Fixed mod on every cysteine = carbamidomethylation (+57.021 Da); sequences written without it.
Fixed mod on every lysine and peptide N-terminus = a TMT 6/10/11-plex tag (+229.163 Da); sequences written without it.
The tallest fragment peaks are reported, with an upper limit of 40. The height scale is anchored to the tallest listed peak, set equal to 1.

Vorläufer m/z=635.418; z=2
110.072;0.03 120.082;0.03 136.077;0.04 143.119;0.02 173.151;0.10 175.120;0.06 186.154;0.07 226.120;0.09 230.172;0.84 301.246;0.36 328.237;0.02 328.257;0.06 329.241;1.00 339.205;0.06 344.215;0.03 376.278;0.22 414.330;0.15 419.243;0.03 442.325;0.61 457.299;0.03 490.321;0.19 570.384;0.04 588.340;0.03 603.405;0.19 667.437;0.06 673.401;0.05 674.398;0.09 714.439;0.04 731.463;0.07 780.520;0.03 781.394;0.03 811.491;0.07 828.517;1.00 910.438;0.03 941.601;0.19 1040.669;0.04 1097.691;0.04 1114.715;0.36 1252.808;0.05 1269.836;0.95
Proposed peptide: VIPQLNK
Match probability: 99%
Mods: only the fixed ones
Intensity explained: 83%
Bond coverage: 6 of 6
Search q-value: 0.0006
Source protein: Glyceraldehyde-3-phosphate dehydrogenase (gapA, Q0K700)
Position in protein: 219-225
Neutral mass: 1268.821 Da
Assigned peaks: 376.278 is y(1), 490.321 is y(2), 603.405 is y(3), 731.463 is y(4), 828.517 is y(5), 941.601 is y(6), 329.241 is b(1), 442.325 is b(2), 667.437 is b(4), 780.520 is b(5), 714.439 is y(4)-NH3, 811.491 is y(5)-NH3, 301.246 is a(1), 414.330 is a(2), 1269.836 is parent, 226.120 is internal-PQ, 339.205 is internal-IPQ, 230.172 is whole tag

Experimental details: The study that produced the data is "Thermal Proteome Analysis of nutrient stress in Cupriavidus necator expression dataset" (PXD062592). The analysed material came from Cupriavidus necator H16. Sample conditions: strain: H16; material: cells. Proteins were digested with trypsin. MS used: Q Exactive. Where isotope peaks gave a fragment's charge, it was converted to its singly charged m/z.